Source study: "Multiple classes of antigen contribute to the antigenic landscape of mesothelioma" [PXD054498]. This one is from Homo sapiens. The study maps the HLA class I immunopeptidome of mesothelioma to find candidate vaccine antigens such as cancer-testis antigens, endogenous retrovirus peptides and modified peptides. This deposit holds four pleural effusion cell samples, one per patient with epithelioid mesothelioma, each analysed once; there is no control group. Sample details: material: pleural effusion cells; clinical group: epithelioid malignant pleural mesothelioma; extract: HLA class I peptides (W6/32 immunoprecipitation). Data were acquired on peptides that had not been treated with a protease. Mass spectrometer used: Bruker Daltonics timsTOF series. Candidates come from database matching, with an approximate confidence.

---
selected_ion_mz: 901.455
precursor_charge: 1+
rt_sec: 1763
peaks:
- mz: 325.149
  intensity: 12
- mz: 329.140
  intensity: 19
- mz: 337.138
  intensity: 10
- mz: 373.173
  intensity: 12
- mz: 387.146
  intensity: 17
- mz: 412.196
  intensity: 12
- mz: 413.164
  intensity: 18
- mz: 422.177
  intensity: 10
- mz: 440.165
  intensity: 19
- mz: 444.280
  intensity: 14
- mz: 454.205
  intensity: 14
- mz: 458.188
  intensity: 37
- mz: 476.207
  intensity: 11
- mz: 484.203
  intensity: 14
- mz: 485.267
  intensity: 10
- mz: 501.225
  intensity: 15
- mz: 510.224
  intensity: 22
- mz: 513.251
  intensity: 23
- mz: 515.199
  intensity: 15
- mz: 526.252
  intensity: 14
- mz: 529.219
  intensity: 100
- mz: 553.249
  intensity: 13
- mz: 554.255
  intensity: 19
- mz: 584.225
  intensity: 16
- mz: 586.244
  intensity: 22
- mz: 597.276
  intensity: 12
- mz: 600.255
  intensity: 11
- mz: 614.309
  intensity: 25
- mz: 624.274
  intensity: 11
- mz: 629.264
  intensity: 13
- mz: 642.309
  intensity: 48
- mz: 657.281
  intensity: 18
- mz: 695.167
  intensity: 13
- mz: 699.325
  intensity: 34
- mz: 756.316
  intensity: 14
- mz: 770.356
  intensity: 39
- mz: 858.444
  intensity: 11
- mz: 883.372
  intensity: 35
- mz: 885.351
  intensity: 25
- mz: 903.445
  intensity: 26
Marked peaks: y(5) 444.28, b(4) 387.15, b(5) +A 458.19, b(6) +A 529.22, b(7) +I 642.31, b(8) +G 699.33, b(9) +A 770.36, b(5)-H2O 440.17, a(6) 501.23, a(7) 614.31
Matches:
1. GEEAAAIGAL, probability 65%
2. DEAAAQALI, probability 10%
3. none of these, probability 25%
Precursor neutral mass: 900.448 Da